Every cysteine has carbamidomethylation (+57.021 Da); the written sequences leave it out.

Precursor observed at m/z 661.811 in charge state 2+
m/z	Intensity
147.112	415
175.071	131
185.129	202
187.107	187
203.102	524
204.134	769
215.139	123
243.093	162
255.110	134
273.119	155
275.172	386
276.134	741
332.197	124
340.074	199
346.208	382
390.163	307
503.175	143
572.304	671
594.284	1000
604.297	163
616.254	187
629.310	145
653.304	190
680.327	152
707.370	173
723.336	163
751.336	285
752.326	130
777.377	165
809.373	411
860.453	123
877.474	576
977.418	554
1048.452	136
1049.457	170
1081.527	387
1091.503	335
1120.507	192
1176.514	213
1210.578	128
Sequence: DSDQGLIPEAAGK, carrying a sodium ion in place of a proton (+21.982 Da) at an undetermined site, 90%
Source protein: Uncharacterized protein (B9G79_06365, A0A1Z3N6Z6)
Location: 22-34
Measured neutral mass: 1321.607 Da
Explained peaks: y1 147.112; a2 175.071; y2-NH3 187.107; y2 204.134; y3 275.172; y4 346.208; b5 503.175; y6 594.284; y12^2 604.297; b6 616.254; p-NH3^2 653.304; y7 707.370; b8-NH3 809.373; y9-NH3 860.453; y9 877.474; b9 977.418; b10 1048.452; b10 isotope 1049.457; b12 1176.514

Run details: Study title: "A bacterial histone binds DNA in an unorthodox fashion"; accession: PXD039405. The sample: organism: Bdellovibrio bacteriovorus; material: cells; extract: whole cell extract; method: Q Exactive, HCD, 120 min gradient. Digestion protease: trypsin. Fragmentation mode: HCD.